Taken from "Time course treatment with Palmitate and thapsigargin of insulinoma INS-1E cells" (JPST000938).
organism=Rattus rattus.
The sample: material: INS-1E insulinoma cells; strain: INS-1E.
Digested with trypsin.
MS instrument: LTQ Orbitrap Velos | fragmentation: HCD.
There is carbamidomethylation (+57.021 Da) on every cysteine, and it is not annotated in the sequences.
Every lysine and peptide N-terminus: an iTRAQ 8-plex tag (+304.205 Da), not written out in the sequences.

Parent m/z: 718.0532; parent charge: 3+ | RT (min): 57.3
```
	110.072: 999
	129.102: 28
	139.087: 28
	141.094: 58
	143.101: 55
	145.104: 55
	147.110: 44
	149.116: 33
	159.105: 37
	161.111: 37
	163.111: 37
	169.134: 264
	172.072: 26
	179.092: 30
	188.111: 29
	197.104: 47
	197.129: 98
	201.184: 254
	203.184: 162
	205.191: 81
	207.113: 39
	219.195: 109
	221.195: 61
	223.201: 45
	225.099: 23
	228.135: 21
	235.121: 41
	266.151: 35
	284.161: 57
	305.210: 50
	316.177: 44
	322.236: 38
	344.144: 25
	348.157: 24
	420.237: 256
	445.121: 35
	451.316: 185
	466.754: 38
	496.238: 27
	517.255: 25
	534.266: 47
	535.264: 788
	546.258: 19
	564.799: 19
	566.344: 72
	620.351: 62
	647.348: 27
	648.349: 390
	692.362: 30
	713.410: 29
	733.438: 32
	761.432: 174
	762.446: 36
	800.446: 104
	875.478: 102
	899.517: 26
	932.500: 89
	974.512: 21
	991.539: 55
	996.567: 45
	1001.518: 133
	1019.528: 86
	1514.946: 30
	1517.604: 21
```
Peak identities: 451.316 (y1+), 566.344 (y2+), 713.410 (y3+), 800.446 (y4+), 899.517 (y5+), 996.567 (y6+), 420.237 (b1+), 535.264 (b2+), 648.349 (b3+), 761.432 (b4+), 875.478 (b5+), 932.500 (b6+), 1019.528 (b7+), 517.255 (b2-H2O+), 1001.518 (b7-H2O+), 620.351 (a3+), 733.438 (a4+), 991.539 (a7+), 169.134 (int. PV-CO), 172.072 (int. NG), 197.104 (int. SH-CO), 197.129 (int. PV), 225.099 (int. SH), 228.135 (int. LN), 235.121 (int. HP), 266.151 (int. PVS-H2O), 284.161 (int. PVS), 546.258 (int. PVSFD), 110.072 (imm. H), 305.210 (tag ion), 762.446 (b4+ isotope)
Leading candidate: DDILNGSHPVSFDK
Probability correct: 0.99
Mods: only the fixed ones; Formula: C81[13C]14H150N24[15N]2O30; Calculated monoisotopic mass: 2151.1422 Da; Source protein: Talin 1 (Tln1, G3V852); Protein positions: 221-234; Residues whose order the peaks leave open: none